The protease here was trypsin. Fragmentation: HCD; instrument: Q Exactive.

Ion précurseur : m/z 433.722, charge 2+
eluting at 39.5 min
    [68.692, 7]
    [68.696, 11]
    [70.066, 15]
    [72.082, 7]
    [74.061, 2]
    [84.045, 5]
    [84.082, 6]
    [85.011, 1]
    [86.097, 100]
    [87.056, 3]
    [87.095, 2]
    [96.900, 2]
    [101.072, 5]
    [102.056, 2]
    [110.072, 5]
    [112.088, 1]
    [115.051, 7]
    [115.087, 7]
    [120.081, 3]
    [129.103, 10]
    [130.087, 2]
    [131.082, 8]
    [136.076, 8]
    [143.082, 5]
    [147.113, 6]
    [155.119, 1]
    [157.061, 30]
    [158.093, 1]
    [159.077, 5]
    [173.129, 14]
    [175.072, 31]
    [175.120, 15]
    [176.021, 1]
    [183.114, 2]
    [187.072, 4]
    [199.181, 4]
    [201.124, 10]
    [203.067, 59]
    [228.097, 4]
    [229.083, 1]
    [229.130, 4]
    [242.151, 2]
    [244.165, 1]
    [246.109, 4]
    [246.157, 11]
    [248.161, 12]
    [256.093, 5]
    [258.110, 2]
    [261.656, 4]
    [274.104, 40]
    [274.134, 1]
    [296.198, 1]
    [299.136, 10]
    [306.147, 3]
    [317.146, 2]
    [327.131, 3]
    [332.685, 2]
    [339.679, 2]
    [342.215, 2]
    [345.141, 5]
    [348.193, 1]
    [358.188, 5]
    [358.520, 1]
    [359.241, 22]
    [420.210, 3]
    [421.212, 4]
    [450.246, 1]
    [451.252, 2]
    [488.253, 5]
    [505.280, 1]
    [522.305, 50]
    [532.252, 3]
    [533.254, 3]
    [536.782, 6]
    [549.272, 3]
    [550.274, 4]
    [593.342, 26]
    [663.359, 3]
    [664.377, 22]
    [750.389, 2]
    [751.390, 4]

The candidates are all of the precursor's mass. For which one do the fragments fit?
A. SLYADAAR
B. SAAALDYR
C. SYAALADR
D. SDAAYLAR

The answer is SDAAYLAR, option D.

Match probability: 99%
What each peak is:
  175.120 y1
  246.157 y2
  359.241 y3
  522.305 y4
  261.656 y4^2
  593.342 y5
  664.377 y6
  203.067 b2
  274.104 b3
  345.141 b4
  158.093 y1-17
  229.130 y2-17
  342.215 y3-17
  505.280 y4-17
  256.093 b3-18
  327.131 b4-18
  175.072 a2
  246.109 a3
  317.146 a4
  115.087 internal AA-28
  143.082 internal AA
  159.077 internal DA-28
  187.072 internal DA
  258.110 internal DAA
  306.147 internal AAY
  348.193 internal AYL
  86.097 imm. L/I
  112.088 imm. R-17
  136.076 imm. Y